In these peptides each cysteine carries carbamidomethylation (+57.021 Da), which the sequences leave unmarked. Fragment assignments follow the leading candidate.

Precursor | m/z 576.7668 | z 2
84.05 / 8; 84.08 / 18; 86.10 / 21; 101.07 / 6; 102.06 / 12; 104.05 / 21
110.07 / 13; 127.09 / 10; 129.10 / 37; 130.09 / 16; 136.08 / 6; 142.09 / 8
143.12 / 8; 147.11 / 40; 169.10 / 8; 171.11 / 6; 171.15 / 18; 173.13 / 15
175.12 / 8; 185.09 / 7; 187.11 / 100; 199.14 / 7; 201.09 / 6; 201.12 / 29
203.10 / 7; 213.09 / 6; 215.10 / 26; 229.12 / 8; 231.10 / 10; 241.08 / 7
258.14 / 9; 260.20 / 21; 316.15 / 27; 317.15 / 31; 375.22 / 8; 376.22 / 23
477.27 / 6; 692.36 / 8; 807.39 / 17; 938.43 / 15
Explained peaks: y_1 147.11; y_4 477.27; y_6 692.36; y_7 807.39; y_8 938.43; b_2 215.10; y_1-H2O 129.10; y_1-NH3 130.09; y_2-NH3 258.14; a_2 187.11; internal-TT-H2O 185.09; internal-TT 203.10; Imm-Q-NH3 84.05; Imm-K-NH3 84.08; Imm-Q 101.07; Imm-M 104.05
Top hit: DVMDNTTTQK, probability 99%
Modifications: none
Calculated mass: 1151.5129 Da
Error: +5.4 ppm
Cleavages seen: 5 of 9
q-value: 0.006
Protein: Pre-mRNA-splicing factor 8 homolog (prp-8, P34369)
Position in protein: 1643-1652
Taxon: Caenorhabditis elegans
Precursor neutral mass: 1151.519 Da
Order not shown by the fragments: D1-V2, N5-T6, T7-Q9

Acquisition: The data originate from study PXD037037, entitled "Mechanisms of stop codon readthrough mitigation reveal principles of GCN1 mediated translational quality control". The study covers Caenorhabditis elegans and Homo sapiens. Proteins were digested with trypsin. Which instrument and fragmentation? Q Exactive HF and HCD.